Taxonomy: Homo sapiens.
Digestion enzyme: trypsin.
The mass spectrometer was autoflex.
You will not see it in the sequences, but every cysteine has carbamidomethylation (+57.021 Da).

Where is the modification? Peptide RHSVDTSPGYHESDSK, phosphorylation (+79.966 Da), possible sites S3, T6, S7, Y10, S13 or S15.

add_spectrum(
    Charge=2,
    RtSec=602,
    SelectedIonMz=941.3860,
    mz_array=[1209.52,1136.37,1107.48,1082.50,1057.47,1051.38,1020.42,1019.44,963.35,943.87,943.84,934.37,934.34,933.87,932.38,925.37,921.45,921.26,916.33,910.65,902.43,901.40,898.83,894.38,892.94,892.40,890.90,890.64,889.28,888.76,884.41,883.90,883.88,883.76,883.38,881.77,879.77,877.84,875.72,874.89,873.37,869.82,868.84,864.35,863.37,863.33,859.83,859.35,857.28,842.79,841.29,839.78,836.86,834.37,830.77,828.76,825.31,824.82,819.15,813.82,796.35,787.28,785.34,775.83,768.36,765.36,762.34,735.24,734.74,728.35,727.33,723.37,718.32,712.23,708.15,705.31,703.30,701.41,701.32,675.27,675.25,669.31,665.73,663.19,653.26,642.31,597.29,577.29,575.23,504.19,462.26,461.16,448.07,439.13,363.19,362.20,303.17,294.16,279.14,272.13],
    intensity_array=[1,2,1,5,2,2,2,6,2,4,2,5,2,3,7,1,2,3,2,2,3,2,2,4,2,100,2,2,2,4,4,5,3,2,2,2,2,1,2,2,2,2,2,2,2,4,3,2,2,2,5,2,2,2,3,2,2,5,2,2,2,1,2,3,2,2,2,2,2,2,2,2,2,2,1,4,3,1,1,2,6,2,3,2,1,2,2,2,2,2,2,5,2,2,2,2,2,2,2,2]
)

Supporting ion data: b3 at 461.16 and b5 at 675.25. Fit: S3, not T6. Supporting ion data: b3 at 461.16 and b5 at 675.25. Fit: S3, not S7. Agreement with b3 at 461.16, b5 at 675.25 and y9 at 1019.44 is found for S3 but not for Y10. It sits on S3: RHS[+79.9663]VDTSPGYHESDSK.

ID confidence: 99%
Ion assignments: {"b2": 294.16, "b3-98": 363.19, "b3": 461.16, "b4-98": 462.26, "y12-17(2+)": 653.26, "b5": 675.25, "b13-98(2+)": 718.32, "b7-98": 765.36, "b14-98(2+)": 775.83, "b14(2+)": 824.82, "b15-17(2+)": 859.83, "b7": 863.33, "p-98(2+)": 892.40, "p-18(2+)": 932.38, "y9": 1019.44, "b10-98": 1082.50}